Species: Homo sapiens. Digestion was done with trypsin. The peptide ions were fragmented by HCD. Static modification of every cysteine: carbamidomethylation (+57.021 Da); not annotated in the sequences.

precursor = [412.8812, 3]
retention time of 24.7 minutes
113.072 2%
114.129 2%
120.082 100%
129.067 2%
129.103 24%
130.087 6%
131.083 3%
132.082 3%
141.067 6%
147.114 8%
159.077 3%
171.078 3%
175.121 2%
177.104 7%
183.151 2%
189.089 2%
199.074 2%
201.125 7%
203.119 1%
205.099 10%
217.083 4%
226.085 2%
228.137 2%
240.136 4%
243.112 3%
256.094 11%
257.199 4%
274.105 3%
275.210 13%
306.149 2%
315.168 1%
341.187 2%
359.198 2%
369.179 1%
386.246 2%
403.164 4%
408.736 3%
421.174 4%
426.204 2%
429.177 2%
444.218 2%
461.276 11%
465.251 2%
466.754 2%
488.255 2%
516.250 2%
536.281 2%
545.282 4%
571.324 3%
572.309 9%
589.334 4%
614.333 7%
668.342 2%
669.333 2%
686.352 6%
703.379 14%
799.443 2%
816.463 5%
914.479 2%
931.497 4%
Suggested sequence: FGTDLNQGEKK
Chance of being right: 99%
Calculated mass: 1235.6146 Da; Precursor error: +5.8 ppm; Share of listed intensity explained: 84%; Source protein: Striatin-4 (STRN4, Q9NRL3); Organism: Homo sapiens; Measured neutral mass: 1235.622 Da; Residues whose order the peaks leave open: G8-E9
Ion assignments: 120.08 is imm F | 129.10 is y1-H2O | 130.09 is y1-NH3 | 131.08 is GT-CO internal | 141.07 is GT-H2O internal | 147.11 is y1 | 159.08 is GT internal | 177.10 is a2 | 189.09 is TD-CO internal | 199.07 is TD-H2O internal | 205.10 is b2 | 217.08 is TD internal | 228.14 is LN internal | 243.11 is NQ internal | 256.09 is GTD-H2O internal | 257.20 is y2-H2O | 274.11 is GTD internal | 275.21 is y2 | 306.15 is b3 | 315.17 is GEK internal | 386.25 is y3-H2O | 403.16 is b4-H2O | 408.74 is y7²⁺ | 421.17 is b4 | 429.18 is NQGE internal | 461.28 is y4 | 516.25 is b5-H2O | 536.28 is y10-H2O²⁺ | 545.28 is y10²⁺ | 571.32 is y5-H2O | 572.31 is y5-NH3 | 589.33 is y5 | 686.35 is y6-NH3 | 703.38 is y6 | 799.44 is y7-NH3 | 816.46 is y7 | 931.50 is y8